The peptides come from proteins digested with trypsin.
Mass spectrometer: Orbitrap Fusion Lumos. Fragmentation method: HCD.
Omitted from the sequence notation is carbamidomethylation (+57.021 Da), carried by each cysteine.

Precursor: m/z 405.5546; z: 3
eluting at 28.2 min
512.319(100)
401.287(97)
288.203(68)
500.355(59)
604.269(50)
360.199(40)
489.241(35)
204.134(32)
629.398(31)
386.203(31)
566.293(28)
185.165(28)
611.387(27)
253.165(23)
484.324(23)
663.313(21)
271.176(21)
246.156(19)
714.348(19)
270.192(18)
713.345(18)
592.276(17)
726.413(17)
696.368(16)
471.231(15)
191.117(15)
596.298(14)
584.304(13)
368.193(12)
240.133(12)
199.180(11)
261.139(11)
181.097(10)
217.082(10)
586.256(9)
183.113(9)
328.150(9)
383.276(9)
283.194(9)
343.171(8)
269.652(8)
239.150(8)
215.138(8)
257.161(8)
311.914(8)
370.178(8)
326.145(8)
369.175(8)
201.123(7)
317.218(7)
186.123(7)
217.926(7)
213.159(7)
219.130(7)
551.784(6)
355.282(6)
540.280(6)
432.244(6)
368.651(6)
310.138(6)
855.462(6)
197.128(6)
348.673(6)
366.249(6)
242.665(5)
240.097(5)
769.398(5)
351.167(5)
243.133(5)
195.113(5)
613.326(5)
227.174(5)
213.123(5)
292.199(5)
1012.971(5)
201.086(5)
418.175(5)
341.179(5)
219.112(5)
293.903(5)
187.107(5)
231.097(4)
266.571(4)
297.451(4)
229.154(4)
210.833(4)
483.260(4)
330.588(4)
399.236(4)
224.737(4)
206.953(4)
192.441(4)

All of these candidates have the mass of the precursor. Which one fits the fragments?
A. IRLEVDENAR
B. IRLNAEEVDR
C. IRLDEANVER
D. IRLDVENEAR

The peptide is IRLEVDENAR (A). Matched b and y ions: 10 for A, 3 for B, 2 for C and 5 for D.

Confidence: almost certain, 99%
Matched peaks: 246.156 = y2+ | 253.165 = b2-NH3+ | 270.192 = b2+ | 343.171 = y3-NH3+ | 355.282 = a3+ | 360.199 = y3+ | 366.249 = b3-NH3+ | 383.276 = b3+ | 399.236 = RLE internal | 471.231 = y4-H2O+ | 484.324 = a4+ | 489.241 = y4+ | 512.319 = b4+ | 586.256 = y5-H2O+ | 604.269 = y5+ | 611.387 = b5+ | 726.413 = b6+ | 855.462 = b7+
Probably mixed in: FACDGLK (2+, m/z 405.69): 219.112 = b2+ | 317.218 = y3+ | 432.244 = y4+ | 592.276 = y5+ | 663.313 = y6+